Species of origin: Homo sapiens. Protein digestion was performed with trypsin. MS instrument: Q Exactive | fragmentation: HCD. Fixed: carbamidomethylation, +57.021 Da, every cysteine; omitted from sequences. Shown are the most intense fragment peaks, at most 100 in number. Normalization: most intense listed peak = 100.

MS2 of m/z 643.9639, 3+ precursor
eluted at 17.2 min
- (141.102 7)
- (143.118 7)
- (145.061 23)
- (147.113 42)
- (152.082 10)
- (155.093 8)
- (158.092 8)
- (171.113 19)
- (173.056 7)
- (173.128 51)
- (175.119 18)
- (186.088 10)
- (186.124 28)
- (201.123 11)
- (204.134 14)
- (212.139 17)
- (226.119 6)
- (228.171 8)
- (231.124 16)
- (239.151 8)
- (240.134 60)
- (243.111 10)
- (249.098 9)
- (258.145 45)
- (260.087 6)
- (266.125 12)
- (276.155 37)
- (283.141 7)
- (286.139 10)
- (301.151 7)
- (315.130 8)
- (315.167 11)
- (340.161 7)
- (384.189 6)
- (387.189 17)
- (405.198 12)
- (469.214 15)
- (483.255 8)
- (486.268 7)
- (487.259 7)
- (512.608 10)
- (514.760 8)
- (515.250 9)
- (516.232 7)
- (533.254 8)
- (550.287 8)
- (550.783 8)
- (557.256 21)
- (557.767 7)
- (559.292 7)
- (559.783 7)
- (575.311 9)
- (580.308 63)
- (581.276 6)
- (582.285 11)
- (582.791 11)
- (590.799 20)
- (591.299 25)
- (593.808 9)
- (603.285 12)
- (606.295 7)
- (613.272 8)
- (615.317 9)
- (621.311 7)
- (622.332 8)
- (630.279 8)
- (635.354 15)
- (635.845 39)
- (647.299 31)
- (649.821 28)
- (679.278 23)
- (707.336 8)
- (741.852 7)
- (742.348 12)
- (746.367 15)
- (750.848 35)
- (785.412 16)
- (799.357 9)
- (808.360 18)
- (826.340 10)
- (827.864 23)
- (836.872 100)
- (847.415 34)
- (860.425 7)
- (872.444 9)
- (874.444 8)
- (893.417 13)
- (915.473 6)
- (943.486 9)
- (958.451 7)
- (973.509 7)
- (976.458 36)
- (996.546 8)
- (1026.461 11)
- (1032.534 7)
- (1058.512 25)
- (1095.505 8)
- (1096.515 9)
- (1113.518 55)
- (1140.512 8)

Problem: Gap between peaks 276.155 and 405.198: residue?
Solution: The match is glutamate (E): gap 129.043, residue mass 129.043.

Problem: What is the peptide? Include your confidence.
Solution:
- GSLGDSDGKHETVNQEEK (prob. 99%)

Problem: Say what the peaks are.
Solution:
143.118  internal LG-CO
145.061  b2
147.113  y1
171.113  internal LG
173.056  internal GD
173.128  internal SL-CO
186.124  internal GK
201.123  internal SL
240.134  b3-H2O
243.111  internal NQ
258.145  b3
260.087  internal GDS
276.155  y2
286.139  internal LGD
301.151  internal DGK
315.167  b4
387.189  y3-H2O
405.198  y3
515.250  y4-H2O
516.232  y4-NH3
533.254  y4
557.256  y9^2+
621.311  y10^2+
630.279  y5-NH3
647.299  y5
649.821  y11^2+
707.336  y12^2+
746.367  y6
750.848  y13^2+
799.357  b9-H2O
808.360  y14^2+
827.864  b16^2+
836.872  y15^2+
847.415  y7
893.417  y16^2+
958.451  y8-H2O
976.458  y8
1095.505  y9-H2O
1096.515  y9-H2O isotope
1113.518  y9